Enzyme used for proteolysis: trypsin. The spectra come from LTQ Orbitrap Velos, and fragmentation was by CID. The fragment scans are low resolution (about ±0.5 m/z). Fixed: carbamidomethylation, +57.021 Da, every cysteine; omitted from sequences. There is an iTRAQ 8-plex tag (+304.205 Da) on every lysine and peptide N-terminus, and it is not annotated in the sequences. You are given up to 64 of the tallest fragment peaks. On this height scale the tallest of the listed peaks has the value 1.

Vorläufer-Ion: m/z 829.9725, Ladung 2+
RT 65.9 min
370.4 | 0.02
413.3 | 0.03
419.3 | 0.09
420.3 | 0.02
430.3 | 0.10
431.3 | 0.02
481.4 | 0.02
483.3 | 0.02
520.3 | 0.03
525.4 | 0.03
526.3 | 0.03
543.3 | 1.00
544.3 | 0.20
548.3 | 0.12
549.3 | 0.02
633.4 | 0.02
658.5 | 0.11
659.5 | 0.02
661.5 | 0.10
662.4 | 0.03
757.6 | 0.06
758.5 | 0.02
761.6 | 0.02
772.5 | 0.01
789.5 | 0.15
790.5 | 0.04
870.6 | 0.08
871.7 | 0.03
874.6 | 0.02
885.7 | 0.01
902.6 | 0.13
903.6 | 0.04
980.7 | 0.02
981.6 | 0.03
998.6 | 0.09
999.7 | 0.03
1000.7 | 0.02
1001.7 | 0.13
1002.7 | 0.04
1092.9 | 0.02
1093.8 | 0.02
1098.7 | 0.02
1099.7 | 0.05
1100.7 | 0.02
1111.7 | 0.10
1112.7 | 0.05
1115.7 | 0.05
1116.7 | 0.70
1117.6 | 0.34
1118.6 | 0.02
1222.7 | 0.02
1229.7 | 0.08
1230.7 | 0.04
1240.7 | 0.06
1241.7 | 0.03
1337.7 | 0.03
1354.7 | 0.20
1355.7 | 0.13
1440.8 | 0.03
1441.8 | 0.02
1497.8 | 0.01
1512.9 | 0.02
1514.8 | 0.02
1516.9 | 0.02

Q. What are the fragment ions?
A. y4 at 430.3 | y5 at 543.3 | y6 at 658.5 | y7 at 757.6 | y8 at 870.6 | y9 at 998.6 | y10 at 1111.7 | y11 at 1240.7 | b1 at 419.3 | b2 at 548.3 | b3 at 661.5 | b4 at 789.5 | b5 at 902.6 | b6 at 1001.7 | b7 at 1116.7 | b8 at 1229.7 | y4-NH3 at 413.3 | y5-H2O at 525.4 | y9-H2O at 980.7 | y9-NH3 at 981.6 | y10-H2O at 1093.8 | y11-H2O at 1222.7 | b4-NH3 at 772.5 | b7-NH3 at 1099.7 | a2 at 520.3 | a3 at 633.4 | b1 13C at 420.3 | y4 13C at 431.3 | y5 13C at 544.3 | b2 13C at 549.3 | y6 13C at 659.5 | b3 13C at 662.4 | y7 13C at 758.5 | b4 13C at 790.5 | y8 13C at 871.7 | b5 13C at 903.6 | y9 13C at 999.7 | b6 13C at 1002.7 | b7-NH3 13C at 1100.7 | y10 13C at 1112.7 | b7 13C at 1117.6 | b8 13C at 1230.7 | y11 13C at 1241.7

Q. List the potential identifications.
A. NELQLVDLPTGR [secure, 99%]

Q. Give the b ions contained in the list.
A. b1, b2, b3, b4, b5, b6, b7 and b8.